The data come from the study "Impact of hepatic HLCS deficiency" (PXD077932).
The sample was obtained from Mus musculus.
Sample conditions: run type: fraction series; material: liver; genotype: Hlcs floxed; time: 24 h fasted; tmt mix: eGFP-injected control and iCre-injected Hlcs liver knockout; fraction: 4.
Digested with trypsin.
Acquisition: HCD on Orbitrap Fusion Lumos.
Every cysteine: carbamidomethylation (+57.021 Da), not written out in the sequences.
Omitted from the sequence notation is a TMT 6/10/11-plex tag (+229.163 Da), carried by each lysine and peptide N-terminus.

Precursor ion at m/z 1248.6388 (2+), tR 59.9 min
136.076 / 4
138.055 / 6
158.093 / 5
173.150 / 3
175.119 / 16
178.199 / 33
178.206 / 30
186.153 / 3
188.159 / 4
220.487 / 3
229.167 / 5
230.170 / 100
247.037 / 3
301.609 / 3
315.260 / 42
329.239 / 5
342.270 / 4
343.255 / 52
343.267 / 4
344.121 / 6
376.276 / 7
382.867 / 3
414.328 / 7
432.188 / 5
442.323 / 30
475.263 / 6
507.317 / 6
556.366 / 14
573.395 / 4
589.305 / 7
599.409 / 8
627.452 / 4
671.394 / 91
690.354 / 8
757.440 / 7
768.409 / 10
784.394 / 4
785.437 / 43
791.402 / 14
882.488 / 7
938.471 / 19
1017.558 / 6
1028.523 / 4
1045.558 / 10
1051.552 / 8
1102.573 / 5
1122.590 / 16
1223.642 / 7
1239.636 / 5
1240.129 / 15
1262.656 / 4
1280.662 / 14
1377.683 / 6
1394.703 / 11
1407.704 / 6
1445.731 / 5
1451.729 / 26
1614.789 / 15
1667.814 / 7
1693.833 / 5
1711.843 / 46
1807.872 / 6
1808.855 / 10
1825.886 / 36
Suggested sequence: IVNDNPYGNGTAIFTTNGATAR [99%]
Mods: only the fixed ones
Chemical formula: C105[13C]4H171N30[15N]O36
Bonds covered: 18 of 21
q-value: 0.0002
Protein: Methylmalonate-semialdehyde/malonate-semialdehyde dehydrogenase [acylating], mitochondrial (Aldh6a1, Q9EQ20)
Protein positions: 437-458
Precursor neutral mass: 2495.263 Da
Peaks accounted for: 175.119 is y1, 475.263 is y5, 589.305 is y6, 690.354 is y7, 791.402 is y8, 938.471 is y9, 1051.552 is y10, 1122.590 is y11, 1223.642 is y12, 1280.662 is y13, 1394.703 is y14, 1451.729 is y15, 1614.789 is y16, 1711.843 is y17, 1825.886 is y18, 343.255 is b1, 442.323 is b2, 556.366 is b3, 671.394 is b4, 785.437 is b5, 882.488 is b6, 1045.558 is b7, 1102.573 is b8, 1445.731 is b12, 158.093 is y1-NH3, 1262.656 is y13-H2O, 1377.683 is y14-NH3, 1693.833 is y17-H2O, 1807.872 is y18-H2O, 1808.855 is y18-NH3, 768.409 is b5-NH3, 1028.523 is b7-NH3, 315.260 is a1, 414.328 is a2, 757.440 is a5, 1017.558 is a7, 1239.636 is precursor-H2O++, 1240.129 is precursor-NH3++, 344.121 is int NDN, 432.188 is int NPYG, 136.076 is imm Y, 230.170 is whole tag